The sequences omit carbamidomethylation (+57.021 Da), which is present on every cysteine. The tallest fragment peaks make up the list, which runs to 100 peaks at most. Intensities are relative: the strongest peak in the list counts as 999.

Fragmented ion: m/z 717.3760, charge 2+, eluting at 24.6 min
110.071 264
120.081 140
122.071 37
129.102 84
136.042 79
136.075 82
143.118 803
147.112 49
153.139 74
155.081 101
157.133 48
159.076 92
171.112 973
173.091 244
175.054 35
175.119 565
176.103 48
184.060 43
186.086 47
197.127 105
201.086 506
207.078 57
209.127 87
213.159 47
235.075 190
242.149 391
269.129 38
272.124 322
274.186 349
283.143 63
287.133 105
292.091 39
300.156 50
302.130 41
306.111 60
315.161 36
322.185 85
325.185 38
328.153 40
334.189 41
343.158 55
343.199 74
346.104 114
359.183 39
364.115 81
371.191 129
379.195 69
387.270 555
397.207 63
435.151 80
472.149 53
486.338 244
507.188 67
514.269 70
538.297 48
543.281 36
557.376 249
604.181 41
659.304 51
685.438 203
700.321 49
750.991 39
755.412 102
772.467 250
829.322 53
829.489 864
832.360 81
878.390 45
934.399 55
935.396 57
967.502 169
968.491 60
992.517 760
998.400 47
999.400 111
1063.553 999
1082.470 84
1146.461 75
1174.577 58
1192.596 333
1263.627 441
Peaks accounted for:
- y1, 175.12
- y2, 274.19
- y3, 387.27
- y4, 486.34
- y5, 557.38
- y6, 685.44
- y7, 772.47
- y8, 829.49
- y9, 992.52
- y10, 1063.55
- y11, 1192.60
- y12, 1263.63
- b2, 171.11
- b3, 242.15
- b4, 371.19
- y11-H2O, 1174.58
- a2, 143.12
- a4, 343.20
- internal AE-CO, 173.09
- internal AE, 201.09
- internal AM[Dioxidation]-CO, 207.08
- internal VI, 213.16
- internal AM[Dioxidation], 235.08
- internal AEA, 272.12
- internal SQA, 287.13
- internal VAE, 300.16
- internal EAM[Dioxidation]-H2O, 346.10
- internal EAM[Dioxidation], 364.12
- internal AEAM[Dioxidation], 435.15
Hits:
1. AVAEAM[Dioxidation]GSQAVIVR: 90%
Modifications: dioxidation on M6
Formula: C59H104N18O21S
Monoisotopic mass: 1432.7344 Da
Error: +2.1 ppm
Bond coverage: 12 of 13
Residues whose order the peaks leave open: A1-V2

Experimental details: Proteins were digested with trypsin. The instrument in this experiment was Q Exactive; ions were fragmented by HCD.